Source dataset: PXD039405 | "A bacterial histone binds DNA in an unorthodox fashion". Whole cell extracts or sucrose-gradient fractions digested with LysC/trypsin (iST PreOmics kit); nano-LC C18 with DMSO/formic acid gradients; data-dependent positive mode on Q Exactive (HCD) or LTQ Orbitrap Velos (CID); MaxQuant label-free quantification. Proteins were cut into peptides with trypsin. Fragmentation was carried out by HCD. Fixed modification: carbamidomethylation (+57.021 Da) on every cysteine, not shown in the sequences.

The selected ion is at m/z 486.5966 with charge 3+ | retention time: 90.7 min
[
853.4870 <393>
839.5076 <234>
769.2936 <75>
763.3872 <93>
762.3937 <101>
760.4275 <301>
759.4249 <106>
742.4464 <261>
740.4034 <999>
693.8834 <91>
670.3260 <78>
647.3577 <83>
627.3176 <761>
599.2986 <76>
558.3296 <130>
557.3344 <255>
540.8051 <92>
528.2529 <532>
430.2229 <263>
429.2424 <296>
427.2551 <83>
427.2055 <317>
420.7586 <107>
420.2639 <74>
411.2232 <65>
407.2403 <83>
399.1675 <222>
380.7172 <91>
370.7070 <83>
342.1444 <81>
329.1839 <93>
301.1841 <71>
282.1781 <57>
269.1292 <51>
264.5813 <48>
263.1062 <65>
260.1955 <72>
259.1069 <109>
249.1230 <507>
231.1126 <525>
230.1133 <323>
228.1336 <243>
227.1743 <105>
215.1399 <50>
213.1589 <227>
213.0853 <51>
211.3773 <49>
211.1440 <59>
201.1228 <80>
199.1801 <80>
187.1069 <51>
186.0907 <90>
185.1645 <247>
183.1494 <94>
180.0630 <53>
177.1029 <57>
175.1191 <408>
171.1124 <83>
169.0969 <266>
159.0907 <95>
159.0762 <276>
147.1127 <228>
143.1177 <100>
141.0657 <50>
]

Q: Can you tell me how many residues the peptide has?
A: It has 13 residues.

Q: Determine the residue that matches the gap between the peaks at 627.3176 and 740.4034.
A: The spacing of 113.0858 matches leucine or isoleucine (L/I), whose residue mass is 113.0841.

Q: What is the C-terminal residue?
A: Arginine [R].

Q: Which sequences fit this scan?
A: EFTGAVILVTHDR, probability 99%

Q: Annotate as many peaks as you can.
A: y6 = 740.40, y5 = 627.32, y4 = 528.25, a2 = 249.12, y1 = 175.12, y7 = 853.49, int(TGA) = 230.11, y3 = 427.21, int(GAV) = 228.13, b2-H2O = 259.11, int(TGAV) = 329.18, y10(2+) = 540.81, y6(2+) = 370.71, y7(2+) = 427.26

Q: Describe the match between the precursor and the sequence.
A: Error +0.4 ppm vs. calculated m/z 486.5964.

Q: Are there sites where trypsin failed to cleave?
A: Zero missed sites.

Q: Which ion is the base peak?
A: You are looking at y6 at m/z 740.4034, which corresponds to the last 6 residues (LVTHDR), charge 1+.

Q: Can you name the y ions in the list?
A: y1, y3, y4, y5, y6, y7 and y10.